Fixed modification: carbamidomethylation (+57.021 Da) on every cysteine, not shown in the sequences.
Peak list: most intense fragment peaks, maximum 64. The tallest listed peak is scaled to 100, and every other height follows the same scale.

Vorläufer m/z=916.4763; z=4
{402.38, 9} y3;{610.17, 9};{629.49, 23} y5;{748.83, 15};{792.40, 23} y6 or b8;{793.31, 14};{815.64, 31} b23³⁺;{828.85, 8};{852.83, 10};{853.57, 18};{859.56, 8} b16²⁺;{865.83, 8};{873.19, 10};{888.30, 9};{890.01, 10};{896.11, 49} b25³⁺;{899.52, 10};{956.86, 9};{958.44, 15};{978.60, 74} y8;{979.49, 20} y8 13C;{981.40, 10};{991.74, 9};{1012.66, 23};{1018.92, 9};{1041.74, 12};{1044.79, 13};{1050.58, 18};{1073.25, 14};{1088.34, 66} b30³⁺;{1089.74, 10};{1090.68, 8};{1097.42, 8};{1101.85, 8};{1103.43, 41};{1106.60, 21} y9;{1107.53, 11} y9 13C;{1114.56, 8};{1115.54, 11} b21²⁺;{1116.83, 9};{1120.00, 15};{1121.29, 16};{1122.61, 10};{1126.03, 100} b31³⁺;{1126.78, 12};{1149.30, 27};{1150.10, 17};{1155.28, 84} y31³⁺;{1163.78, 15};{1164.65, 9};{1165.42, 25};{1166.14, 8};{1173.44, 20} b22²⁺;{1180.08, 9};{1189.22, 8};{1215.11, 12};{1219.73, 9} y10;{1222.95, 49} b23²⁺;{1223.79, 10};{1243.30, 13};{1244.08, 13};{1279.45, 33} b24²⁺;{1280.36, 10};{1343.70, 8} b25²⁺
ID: SIGVSNFSLEQLKEANKDGLVDVLQGEYNLLNR, 90%
Chemical formula: C160H260N44O54 | Calculated monoisotopic mass: 3661.8952 Da | Cleavages seen: 10 of 32 | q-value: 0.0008 | Protein match: Aldo-keto reductase IolS (iolS, P46336) | Location: 151-183 | Neutral mass: 3661.876 Da

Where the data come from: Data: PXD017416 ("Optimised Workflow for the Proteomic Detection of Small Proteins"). Sample origin: Bacillus subtilis subsp. subtilis str. 168. Conditions of this sample: strain: 168 trp+; material: cells (intracellular proteins); extract: Arg-C digest; method: LTQ Orbitrap Elite, CID. Ion dissociation was performed by CID. MS2 resolution: low (0.5 m/z tolerance).